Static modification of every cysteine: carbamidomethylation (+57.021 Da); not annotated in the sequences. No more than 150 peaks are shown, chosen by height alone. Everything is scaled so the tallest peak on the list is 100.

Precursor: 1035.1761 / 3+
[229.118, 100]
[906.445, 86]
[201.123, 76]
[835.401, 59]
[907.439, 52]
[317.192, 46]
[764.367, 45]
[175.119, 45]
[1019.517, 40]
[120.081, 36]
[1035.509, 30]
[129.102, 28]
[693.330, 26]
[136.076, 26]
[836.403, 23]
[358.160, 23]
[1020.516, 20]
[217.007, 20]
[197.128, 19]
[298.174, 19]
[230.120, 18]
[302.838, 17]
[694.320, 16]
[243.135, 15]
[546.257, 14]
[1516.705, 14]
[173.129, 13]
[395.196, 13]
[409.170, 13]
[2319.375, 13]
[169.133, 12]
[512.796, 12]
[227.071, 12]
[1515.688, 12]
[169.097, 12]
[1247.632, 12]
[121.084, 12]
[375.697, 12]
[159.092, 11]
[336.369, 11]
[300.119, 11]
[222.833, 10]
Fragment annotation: y1 +R 175.119; y3 +AA 317.192; y5 +ND 546.257; y6 +F 693.330; y7 +A 764.367; y8 +A 835.401; y9 +A 906.445; y10 +I 1019.517; y12 +DL 1247.632; b2 +VE 229.118; a2 201.123; int EI 243.135; int PSL 298.174; int DPS 300.119; int EID 358.160; imm(F) 120.081; b2 isotope 230.120; y8 isotope 836.403; y10 isotope 1020.516
Candidate: VEIDPSLLEDDKEMLEDLIAAAFNDAAR
Confidence: strong, 90%
Formula: C134H215N33O49S
Theoretical neutral mass: 3102.5067 Da
Mass error: -0.1 ppm
Matched intensity: 65%
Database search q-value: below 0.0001
Protein: Nucleoid-associated protein PMI0140 (PMI0140, B4EU78)
Position in protein: 55-82
Taxon: Proteus mirabilis

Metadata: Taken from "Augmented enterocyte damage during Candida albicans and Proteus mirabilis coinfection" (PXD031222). Species in the dataset: Candida albicans and Proteus mirabilis HI4320. Sample conditions: strain: HI4320; medium: KBM cell culture medium; treatment: none (unconditioned medium); time: 5 h. The digesting enzyme was trypsin. What were the spectra measured on? Q Exactive HF.